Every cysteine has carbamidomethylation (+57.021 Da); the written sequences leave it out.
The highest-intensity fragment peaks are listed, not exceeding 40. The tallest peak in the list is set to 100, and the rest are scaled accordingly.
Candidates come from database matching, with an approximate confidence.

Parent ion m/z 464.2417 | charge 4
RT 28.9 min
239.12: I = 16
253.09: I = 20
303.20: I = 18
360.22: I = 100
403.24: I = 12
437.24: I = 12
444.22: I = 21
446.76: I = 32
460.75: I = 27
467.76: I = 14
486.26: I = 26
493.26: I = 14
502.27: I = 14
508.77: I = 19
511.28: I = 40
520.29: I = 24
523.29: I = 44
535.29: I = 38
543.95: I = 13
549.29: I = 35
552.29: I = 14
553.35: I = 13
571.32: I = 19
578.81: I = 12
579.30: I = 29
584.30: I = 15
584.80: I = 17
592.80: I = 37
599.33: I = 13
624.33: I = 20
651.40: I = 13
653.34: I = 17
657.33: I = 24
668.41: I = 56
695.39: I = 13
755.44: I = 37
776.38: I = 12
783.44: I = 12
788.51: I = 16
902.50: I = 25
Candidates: {"YTHDTIRPLSFYGGVK": "90%"}
PTMs: none
Theoretical neutral mass: 1852.9472 Da
Share of listed intensity explained: 37%
Cleavages seen: 6 of 15
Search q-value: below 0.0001
Order taken from the database: Y1-R7, P8-L9, G14-K16
What each peak is:
| m/z | ion |
|---|---|
| 303.20 | y3 +GVK |
| 360.22 | y4 +G |
| 523.29 | y5 +Y |
| 444.22 | b7(2+) |
| 549.29 | b9(2+) +PL |
| 592.80 | b10(2+) +S |
| 776.38 | b13(2+) +FYG |
| 584.30 | b10-17(2+) |
| 657.33 | b11-18(2+) |
| 486.26 | internal DTIR |
| 584.80 | b10-17(2+) 13C |

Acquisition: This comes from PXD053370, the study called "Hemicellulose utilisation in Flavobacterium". Source organism: Flavobacterium sp. F52. Experimental condition: material: whole cells; medium: minimal A medium with glucose. The enzyme used for digestion was trypsin. Source instrument: Orbitrap Fusion.